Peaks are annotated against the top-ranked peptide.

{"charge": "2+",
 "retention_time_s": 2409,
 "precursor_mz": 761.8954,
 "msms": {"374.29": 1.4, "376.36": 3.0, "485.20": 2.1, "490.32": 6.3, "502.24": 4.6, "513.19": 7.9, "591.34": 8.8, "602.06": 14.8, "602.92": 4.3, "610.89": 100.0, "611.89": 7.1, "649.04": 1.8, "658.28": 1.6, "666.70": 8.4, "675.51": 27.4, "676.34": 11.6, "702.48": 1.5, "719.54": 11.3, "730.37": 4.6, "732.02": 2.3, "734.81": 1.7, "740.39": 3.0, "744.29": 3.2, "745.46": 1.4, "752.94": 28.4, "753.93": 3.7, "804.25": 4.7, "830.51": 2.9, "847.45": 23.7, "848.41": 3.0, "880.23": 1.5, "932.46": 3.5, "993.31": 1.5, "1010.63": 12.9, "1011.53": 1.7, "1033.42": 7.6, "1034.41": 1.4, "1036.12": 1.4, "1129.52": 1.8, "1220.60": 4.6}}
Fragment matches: 610.89 y8(2+); 752.94 parent-18(2+); 675.51 y9(2+); 847.45 y5; 602.06 y8-18(2+); 1010.63 y6; 719.54 y4; 591.34 y3; 513.19 b4; 1033.42 b8; 490.32 y2; 804.25 b6; 1220.60 y8; 932.46 b7; 848.41 y5 13C; 376.36 y1; 830.51 y5-17; 485.20 a4; 1129.52 b9-18; 1011.53 y6 13C; 658.28 b5-18; 1034.41 b8 13C
Call: [Acetyl]-MEPLYQQTNK[TMT6plex]
Certainty: confident
Formula: C64[13C]4H108N15[15N]O21S
Precursor mass error: +4.1 ppm
Cleavages seen: 8 of 9
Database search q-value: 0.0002
Species: Mus musculus
Neutral mass: 1521.776 Da

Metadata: Taxon: Mus musculus. Tissue homogenized with TCEP and iodoacetamide or NEM alkylation, LysC/trypsin digestion, C18 SPE; nanoLC C18 180 min gradient, data-dependent MS/MS on Orbitrap (Fusion/Velos), some experiments with TMT SPS-MS3 quantitation. Digestion of the proteins employed trypsin. Instrument and fragmentation method: LTQ Orbitrap Velos, CID. Expect fragment mass errors of up to 0.5 m/z.